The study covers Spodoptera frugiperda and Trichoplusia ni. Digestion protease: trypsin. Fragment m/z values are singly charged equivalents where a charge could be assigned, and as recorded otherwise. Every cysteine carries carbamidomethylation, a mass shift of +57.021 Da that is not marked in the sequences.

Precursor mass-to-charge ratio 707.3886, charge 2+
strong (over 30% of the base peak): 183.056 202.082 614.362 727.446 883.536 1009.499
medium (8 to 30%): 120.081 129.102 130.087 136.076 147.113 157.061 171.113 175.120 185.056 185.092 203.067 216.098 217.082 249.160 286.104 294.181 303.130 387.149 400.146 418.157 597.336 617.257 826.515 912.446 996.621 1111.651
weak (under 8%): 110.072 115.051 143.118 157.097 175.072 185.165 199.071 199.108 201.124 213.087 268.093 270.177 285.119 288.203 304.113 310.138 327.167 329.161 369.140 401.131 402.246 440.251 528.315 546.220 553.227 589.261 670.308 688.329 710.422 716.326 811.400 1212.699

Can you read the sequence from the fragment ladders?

A precursor at m/z 707.3886 with charge 2+ means a neutral mass of 1412.763 Da.

Beginning at water plus a proton (19.018), read the y ions from the C-terminus:
y1 175.120: +156.102 = R
y2 288.203: +113.083 = L/I
y? 614.362: +326.159 = a stretch of undetermined residues
y? 727.446: +113.084 = L/I
y? 826.515: +99.069 = V
y? 883.536: +57.021 = G
y? 996.621: +113.085 = L/I
y? 1111.651: +115.030 = D
y? 1212.699: +101.048 = T
The last y ion falls 201.07 short of MH+, which corresponds to possibly N + S

From the N-terminus, the b series, with one proton (1.007) as its origin:
b2 202.082: +201.075 = possibly N + S
b3 303.130: +101.048 = T
b4 418.157: +115.027 = D

From these steps alone: [201.075 Da]TDLGVL[326.159 Da]LR. Mass does not tell L from I, so L stands for either.

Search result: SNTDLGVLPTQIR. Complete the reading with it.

SN accounts for the 201.075 gap (calc. 201.075).
PTQ accounts for the 326.159 gap (calc. 326.159).
Whole peptide: calculated 1412.762 Da, measured 1412.763.

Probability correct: 0.99
Labelled peaks:
int(GV-CO) 129.102
int(LG-CO) 143.118
int(GV) 157.097
int(LG) 171.113
y1 175.120
b2-NH3 185.056
int(TD-H2O) 199.071
int(PT) 199.108
b2 202.082
int(NT) 216.098
int(TD) 217.082
b3-H2O 285.119
b3-NH3 286.104
y2 288.203
b3 303.130
int(PTQ) 327.167
b4-H2O 400.146
b4-NH3 401.131
b4 418.157
int(LPTQ) 440.251
y5-NH3 597.336
y5 614.362
b7-NH3 670.308
y6-NH3 710.422
y6 727.446
y7 826.515
y8 883.536
y9 996.621
y10 1111.651
y11 1212.699